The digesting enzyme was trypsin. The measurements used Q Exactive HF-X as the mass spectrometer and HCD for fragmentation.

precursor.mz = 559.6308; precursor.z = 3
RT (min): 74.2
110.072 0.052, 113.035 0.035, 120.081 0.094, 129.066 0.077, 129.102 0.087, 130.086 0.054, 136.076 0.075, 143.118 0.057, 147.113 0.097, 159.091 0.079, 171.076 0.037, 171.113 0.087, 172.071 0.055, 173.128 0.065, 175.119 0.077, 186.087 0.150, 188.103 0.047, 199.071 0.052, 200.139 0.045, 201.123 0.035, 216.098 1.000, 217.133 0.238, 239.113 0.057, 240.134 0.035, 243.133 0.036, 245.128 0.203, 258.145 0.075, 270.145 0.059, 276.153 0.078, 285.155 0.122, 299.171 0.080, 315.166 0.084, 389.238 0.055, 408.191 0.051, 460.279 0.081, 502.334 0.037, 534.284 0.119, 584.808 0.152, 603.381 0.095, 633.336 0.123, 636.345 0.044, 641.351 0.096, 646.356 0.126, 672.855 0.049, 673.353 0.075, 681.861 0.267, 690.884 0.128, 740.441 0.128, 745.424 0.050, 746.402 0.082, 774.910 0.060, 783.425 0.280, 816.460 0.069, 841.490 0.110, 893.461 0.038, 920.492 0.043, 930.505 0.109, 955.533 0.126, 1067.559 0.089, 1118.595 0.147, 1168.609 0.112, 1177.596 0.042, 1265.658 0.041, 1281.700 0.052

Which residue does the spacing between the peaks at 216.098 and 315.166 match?
The separation is 99.068, consistent with valine (V) at residue mass 99.068.

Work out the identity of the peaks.
imm. H at 110.072, imm. F at 120.081, imm. Y at 136.076, y1 at 175.119, a2 at 188.103, b2-NH3 at 199.071, b2 at 216.098, internal-PF-CO at 217.133, internal-TH at 239.113, internal-PF at 245.128, b3 at 315.166, internal-PFY at 408.191, y4 at 502.334, y5 at 603.381, y10++ at 633.336, y11-H2O++ at 672.855, y11-NH3++ at 673.353, y11++ at 681.861, y6 at 740.441, y7 at 841.490, y8 at 955.533, y9 at 1118.595, y10 at 1265.658

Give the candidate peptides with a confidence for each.
- TNVPFYNTHTLLTR [99%]
Probably co-isolated: IGQVITHNAVWALEK (3+), giving y1 at 147.113, b2 at 171.113, y2 at 276.153, b3 at 299.171, y3 at 389.238, y4 at 460.279, y5 at 646.356, y6 at 745.424, y7 at 816.460, y8 at 930.505, y9 at 1067.559, y10 at 1168.609, y11 at 1281.700